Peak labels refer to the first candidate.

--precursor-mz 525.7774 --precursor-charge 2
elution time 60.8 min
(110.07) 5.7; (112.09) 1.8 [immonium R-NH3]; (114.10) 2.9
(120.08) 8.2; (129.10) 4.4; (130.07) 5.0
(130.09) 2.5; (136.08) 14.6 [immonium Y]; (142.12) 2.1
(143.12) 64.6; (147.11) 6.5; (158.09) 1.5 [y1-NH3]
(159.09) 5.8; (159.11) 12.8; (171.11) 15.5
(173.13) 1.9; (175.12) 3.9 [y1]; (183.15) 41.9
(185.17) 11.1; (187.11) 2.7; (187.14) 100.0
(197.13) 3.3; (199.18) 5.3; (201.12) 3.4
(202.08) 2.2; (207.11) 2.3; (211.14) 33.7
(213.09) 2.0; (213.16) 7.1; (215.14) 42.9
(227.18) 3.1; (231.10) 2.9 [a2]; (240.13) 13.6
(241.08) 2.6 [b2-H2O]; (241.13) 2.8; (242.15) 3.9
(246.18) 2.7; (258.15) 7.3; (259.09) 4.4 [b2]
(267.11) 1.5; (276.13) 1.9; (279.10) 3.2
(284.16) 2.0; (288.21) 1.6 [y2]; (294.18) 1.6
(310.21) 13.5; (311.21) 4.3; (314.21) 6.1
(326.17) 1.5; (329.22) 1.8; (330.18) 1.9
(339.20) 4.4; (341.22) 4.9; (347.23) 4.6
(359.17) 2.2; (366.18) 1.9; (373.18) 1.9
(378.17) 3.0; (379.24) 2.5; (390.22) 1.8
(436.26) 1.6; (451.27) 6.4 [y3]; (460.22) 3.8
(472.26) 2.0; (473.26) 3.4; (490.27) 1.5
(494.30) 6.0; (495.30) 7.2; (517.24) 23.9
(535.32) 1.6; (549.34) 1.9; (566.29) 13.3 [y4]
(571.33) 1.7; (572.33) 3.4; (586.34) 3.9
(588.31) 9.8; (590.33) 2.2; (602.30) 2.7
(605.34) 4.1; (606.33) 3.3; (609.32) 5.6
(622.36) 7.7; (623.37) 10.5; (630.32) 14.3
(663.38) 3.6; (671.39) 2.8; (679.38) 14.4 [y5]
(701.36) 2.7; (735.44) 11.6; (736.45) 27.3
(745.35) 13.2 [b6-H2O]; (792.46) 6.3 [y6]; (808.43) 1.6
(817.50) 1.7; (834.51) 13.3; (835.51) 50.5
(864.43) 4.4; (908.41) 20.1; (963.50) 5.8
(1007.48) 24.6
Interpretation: EEILDYIR, probability 0.90
Chemical formula: C47H75N11O16
Calculated monoisotopic mass: 1049.5393 Da
Error: +0.9 ppm
Matched intensity: 10%
Bond coverage: 6 of 7
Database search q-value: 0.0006
Protein match: Collagen alpha-6(VI) chain isoform X1 (LOC100535278, A0AC58H351)
Species: Danio rerio
Precursor neutral mass: 1049.540 Da
Probably mixed in: TLVIQFTVK, 2+, precursor 524.82. Ions: 147.11 [y1] | 215.14 [b2] | 246.18 [y2] | 314.21 [b3] | 347.23 [y3] | 494.30 [y4] | 622.36 [y5] | 735.44 [y6] | 834.51 [y7]

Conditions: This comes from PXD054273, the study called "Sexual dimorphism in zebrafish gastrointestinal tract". Sample: Danio rerio. Sample details: material: gastrointestinal tract. Proteins were digested with trypsin. Which instrument and fragmentation? Q Exactive HF and HCD.